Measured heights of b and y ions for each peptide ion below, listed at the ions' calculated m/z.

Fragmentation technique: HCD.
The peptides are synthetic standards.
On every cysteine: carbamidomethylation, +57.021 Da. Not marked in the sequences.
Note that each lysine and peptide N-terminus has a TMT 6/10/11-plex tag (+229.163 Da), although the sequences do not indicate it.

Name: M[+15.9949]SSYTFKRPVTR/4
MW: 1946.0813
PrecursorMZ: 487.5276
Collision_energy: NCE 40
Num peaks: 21
175.12 58 y1
236.65 6 y4++
276.17 9 y2
314.70 3 y5++
329.22 3 y6+++
375.24 7 y3
377.21 5 b1
378.24 19 y7+++
411.93 4 y8+++
464.24 2 b2
466.28 8 y9+++
472.29 100 y4
495.29 51 y10+++
524.30 38 y11+++
551.27 5 b3
566.86 2 y7++
617.39 4 y8++
714.33 2 b4
742.43 4 y10++
785.95 26 y11++
786.93 15 b9++

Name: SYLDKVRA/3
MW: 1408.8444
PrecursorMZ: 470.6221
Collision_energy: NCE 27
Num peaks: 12
246.16 1 y2
317.20 2 b1
345.22 1 y3
351.74 100 y4++
409.26 3 y5++
465.80 2 y6++
480.27 7 b2
533.32 24 b5++
547.33 4 y7++
582.86 13 b6++
593.35 3 b3
708.38 20 b4

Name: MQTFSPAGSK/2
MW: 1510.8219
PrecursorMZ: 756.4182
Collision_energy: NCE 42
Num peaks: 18
344.71 2 y5++
361.21 100 b1
376.28 47 y1
463.31 22 y2
489.27 83 b2
520.33 47 y3
590.32 57 b3
688.42 83 y5
737.39 29 b4
775.45 28 y6
824.42 28 b5
921.47 1 b6
922.52 9 y7
992.51 4 b7
1023.57 6 y8
1049.53 3 b8
1136.56 2 b9
1151.63 2 y9

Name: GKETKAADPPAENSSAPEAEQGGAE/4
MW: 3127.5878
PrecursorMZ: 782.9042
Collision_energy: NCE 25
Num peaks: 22
148.06 10 y1
219.10 8 y2
276.12 4 y3
333.14 10 y4
461.20 9 y5
496.97 26 b8+++
590.24 2 y6
661.28 2 y7
666.38 5 b13+++
695.39 6 b14+++
724.40 29 b15+++
744.95 51 b8++
748.08 100 b16+++
823.45 23 b18+++
847.13 21 b19+++
887.37 16 y9
890.14 33 b20+++
932.83 19 b21+++
951.83 4 b22+++
970.84 6 b23+++
994.52 2 b24+++
1121.62 12 b16++